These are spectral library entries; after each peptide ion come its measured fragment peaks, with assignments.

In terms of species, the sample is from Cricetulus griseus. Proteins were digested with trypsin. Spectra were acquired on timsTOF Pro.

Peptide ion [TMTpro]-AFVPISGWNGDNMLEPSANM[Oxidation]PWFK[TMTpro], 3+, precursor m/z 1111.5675
159.092: 0.22 immonium W
253.244: 0.13
255.251: 0.13
257.258: 0.15
259.262: 0.20
263.274: 0.18
265.284: 0.14
361.124: 0.03
369.172: 0.03
451.320: 0.07 y1
517.206: 0.05 PSANM[Oxidation] internal
523.328: 0.03
598.390: 0.06 y2
622.387: 0.32 b3
832.521: 0.12 b5
838.907: 0.03
881.518: 0.36 y4
919.560: 0.04 b6
941.406: 0.03
976.580: 0.03 b7
1142.599: 0.04 y6
1162.658: 0.06 b8
1213.624: 0.03 y7
1333.721: 0.07 b10
1397.719: 1.00 y9
1526.758: 0.16 y10
1545.768: 0.04 b12-NH3
1562.789: 0.06 b12
1693.830: 0.48 b13
1770.895: 0.03 y12
1788.892: 0.03 b14-H2O
1806.919: 0.05 b14
1918.928: 0.09 b15-NH3
1935.957: 0.05 b15
2057.027: 0.03
2219.237: 0.03
2452.173: 0.08 b20
3267.681: 0.09
3315.648: 0.13
3333.746: 0.22
Est. probability: 99%

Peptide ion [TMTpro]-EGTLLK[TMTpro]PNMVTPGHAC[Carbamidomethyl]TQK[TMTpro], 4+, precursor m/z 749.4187
110.072: 0.28 immonium H
167.094: 0.06
212.104: 0.04
229.160: 0.03
251.250: 0.81
255.250: 0.89
257.258: 0.89
259.264: 0.93
261.270: 0.87
265.122: 0.03
265.284: 1.00
451.317: 0.05 y1
579.378: 0.05 y2
592.321: 0.03 b3
680.424: 0.07 y3
705.405: 0.08 b4
818.496: 0.07 b5
840.453: 0.11 y4
911.490: 0.08 y5
947.515: 0.03
1048.538: 0.07 y6
1202.630: 0.13 y8
1250.815: 0.28 b6
1461.892: 0.10 b8
1487.829: 0.03
1498.847: 0.09
1564.921: 0.03
1591.925: 0.11
1691.994: 0.10 b10
1750.008: 0.04
1793.050: 0.09 b11
1946.125: 0.06
1998.094: 0.03
2086.211: 0.12
2089.179: 0.07
2093.206: 0.03
2245.344: 0.15
2832.512: 0.07
2835.515: 0.04
2838.524: 0.08
Est. probability: 99%